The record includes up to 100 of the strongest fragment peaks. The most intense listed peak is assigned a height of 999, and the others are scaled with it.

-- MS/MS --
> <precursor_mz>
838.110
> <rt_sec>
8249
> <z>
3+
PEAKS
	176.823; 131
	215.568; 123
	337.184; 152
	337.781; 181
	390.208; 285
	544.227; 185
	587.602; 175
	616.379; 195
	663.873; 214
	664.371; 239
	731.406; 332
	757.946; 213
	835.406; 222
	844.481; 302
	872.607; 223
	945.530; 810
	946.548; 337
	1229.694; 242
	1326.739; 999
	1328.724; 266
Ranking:
  QTLVSDNIEWPNGITLDLLSQR - 0.90
Modifications: none
From protein: Low-density lipoprotein receptor-related protein 8 (Lrp8, Q924X6)
Residues: 609-630
Order not shown by the fragments: Q1-W10, N12-I14, S20-R22
Ions assigned: {"y3": 390.208, "y5": 616.379, "y12(2+)": 663.873, "y12(2+) M+1": 664.371, "y6": 731.406, "y7": 844.481, "y8": 945.530, "y11": 1229.694, "y12": 1326.739}

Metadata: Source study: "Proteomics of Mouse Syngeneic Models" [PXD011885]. Sampled organism(s): Mus musculus. Experimental condition: strain: MC38; tumor type: colorectal cancer; extract: membrane-enriched fraction. The digesting enzyme was trypsin. Instrument = Q Exactive; fragmentation = HCD.